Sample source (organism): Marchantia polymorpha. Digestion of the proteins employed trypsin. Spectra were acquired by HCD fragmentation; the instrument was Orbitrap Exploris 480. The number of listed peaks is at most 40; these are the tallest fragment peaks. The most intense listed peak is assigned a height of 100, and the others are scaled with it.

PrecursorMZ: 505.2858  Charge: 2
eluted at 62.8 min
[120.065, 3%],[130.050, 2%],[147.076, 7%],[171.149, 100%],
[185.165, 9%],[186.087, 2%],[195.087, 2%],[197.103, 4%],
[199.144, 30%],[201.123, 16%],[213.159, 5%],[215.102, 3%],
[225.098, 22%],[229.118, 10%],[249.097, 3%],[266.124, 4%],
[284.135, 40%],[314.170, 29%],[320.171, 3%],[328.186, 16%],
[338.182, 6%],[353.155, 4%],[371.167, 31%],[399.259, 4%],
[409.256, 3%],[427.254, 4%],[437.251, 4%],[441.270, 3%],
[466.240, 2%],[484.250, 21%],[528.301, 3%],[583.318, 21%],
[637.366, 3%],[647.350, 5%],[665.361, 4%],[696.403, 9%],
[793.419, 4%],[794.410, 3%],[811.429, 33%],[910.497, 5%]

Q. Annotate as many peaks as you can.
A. 147.08 is y1 +Q | 284.14 is y2 +H | 371.17 is y3 +S | 484.25 is y4 +L | 583.32 is y5 +V | 696.40 is y6 +I | 811.43 is y7 +D | 910.50 is y8 +V | 199.14 is b2 +VV | 314.17 is b3 +D | 427.25 is b4 +I | 130.05 is y1-NH3 | 266.12 is y2-H2O | 353.16 is y3-H2O | 466.24 is y4-H2O | 793.42 is y7-H2O | 794.41 is y7-NH3 | 171.15 is a2 | 399.26 is a4 | 185.17 is internal IV-CO | 197.10 is internal SH-CO | 201.12 is internal LS | 213.16 is internal IV | 215.10 is internal VD | 225.10 is internal SH | 229.12 is internal DI | 320.17 is internal LSH-H2O | 328.19 is internal VDI | 338.18 is internal LSH | 437.25 is internal VLSH | 441.27 is internal DIVL

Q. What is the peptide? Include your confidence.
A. VVDIVLSHQ
Assignment confidence: very high
Alternatives: none found

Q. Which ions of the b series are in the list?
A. b2, b3 and b4.